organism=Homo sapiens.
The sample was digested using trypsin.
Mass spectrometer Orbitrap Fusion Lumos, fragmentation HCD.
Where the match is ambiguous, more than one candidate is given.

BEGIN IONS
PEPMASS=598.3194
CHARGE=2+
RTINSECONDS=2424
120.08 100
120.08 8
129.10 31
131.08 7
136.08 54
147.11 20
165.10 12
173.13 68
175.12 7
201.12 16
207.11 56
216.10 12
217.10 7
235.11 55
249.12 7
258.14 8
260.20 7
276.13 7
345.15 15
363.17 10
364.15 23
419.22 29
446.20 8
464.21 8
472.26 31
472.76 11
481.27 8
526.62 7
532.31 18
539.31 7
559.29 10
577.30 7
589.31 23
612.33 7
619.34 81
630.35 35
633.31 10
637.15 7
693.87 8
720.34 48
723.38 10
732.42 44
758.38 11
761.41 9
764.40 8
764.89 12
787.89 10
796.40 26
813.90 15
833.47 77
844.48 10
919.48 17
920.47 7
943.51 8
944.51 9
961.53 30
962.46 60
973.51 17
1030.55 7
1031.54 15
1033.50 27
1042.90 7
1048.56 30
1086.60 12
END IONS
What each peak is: imm F (120.08), y6+ (619.34), y8+ (833.47), internal LS-CO (173.13), a2+ (207.11), b2+ (235.11), y7+ (732.42), y1-H2O+ (129.10), y9-H2O++ (472.26), y9+ (961.53), y10+ (1048.56), y4+ (419.22), precursor-H2O++ (589.31), y1+ (147.11), y5+ (532.31), internal LS (201.12), b3-H2O+ (345.15), y10-NH3+ (1031.54), internal SQ (216.10), y9-NH3++ (472.76), b5-H2O+ (559.29), b3+ (363.17), y9-NH3+ (944.51), y2-NH3+ (258.14), y9++ (481.27), b4+ (464.21), b4-H2O+ (446.20), y9-H2O+ (943.51), b2-H2O+ (217.10), b5+ (577.30), y10-H2O+ (1030.55)
Peptide candidates:
#1 FSQTLSLGSQK, probability 0.99
Modifications: none | Theoretical neutral mass: 1194.6245 Da | From protein: NAD-dependent protein deacetylase sirtuin-2 (SIRT2, Q8IXJ6) | Protein positions: 45-55